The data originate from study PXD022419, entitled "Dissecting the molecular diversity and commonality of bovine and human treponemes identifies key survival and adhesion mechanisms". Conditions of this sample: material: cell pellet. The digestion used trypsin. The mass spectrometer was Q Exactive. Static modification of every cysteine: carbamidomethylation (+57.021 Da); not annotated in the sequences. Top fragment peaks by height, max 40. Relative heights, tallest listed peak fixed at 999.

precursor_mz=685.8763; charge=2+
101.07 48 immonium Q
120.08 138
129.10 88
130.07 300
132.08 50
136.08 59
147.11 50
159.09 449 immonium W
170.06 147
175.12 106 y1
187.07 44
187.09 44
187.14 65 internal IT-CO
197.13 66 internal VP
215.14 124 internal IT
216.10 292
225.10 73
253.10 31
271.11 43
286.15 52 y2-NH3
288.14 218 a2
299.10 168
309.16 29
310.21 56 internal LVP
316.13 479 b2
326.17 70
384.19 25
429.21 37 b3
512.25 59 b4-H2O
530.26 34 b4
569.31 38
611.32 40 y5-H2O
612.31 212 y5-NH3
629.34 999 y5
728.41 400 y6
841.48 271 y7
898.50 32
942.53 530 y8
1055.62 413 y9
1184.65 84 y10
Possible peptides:
1. WEITLVPTQQR	very strong, 99%
Modified residues: none | Theoretical neutral mass: 1369.7354 Da | Explained intensity: 73% | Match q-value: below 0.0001